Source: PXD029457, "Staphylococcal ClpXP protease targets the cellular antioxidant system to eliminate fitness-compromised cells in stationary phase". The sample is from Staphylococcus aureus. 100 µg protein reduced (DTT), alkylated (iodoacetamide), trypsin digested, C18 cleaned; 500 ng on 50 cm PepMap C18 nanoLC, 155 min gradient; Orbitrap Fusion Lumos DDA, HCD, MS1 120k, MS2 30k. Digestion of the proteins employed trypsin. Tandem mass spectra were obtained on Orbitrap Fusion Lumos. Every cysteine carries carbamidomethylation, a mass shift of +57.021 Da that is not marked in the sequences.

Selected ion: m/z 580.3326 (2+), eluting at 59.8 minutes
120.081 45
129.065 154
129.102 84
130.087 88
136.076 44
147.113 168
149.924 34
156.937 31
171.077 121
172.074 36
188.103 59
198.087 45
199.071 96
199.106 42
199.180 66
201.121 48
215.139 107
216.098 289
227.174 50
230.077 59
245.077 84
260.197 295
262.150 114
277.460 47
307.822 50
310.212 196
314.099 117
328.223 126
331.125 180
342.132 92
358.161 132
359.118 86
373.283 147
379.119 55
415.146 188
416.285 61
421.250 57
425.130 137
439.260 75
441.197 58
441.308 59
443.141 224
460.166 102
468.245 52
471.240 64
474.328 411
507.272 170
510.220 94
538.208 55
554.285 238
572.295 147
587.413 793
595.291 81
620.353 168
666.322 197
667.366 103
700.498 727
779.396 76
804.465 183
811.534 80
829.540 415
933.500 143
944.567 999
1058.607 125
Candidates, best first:
1) TNDEIITIIK | 99%
Elemental formula: C51H90N12O18 | Calculated mass: 1158.6496 Da | Matched intensity: 66% | Bond coverage: 9 of 9 | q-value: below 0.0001 | Measured neutral mass: 1158.651 Da | Order taken from the database: none
Labelled peaks:
* 129.102 = y1-H2O
* 130.087 = y1-NH3
* 147.113 = y1
* 188.103 = a2
* 198.087 = b2-H2O
* 199.071 = b2-NH3
* 199.180 = II-CO internal
* 215.139 = IT internal
* 216.098 = b2
* 227.174 = II internal
* 230.077 = ND internal
* 245.077 = DE internal
* 260.197 = y2
* 310.212 = IIT-H2O internal
* 314.099 = b3-NH3
* 328.223 = IIT internal
* 331.125 = b3
* 358.161 = DEI internal
* 359.118 = NDE internal
* 373.283 = y3
* 441.308 = IITI internal
* 443.141 = b4-NH3
* 460.166 = b4
* 474.328 = y4
* 587.413 = y5
* 700.498 = y6
* 811.534 = y7-H2O
* 829.540 = y7
* 944.567 = y8
* 1058.607 = y9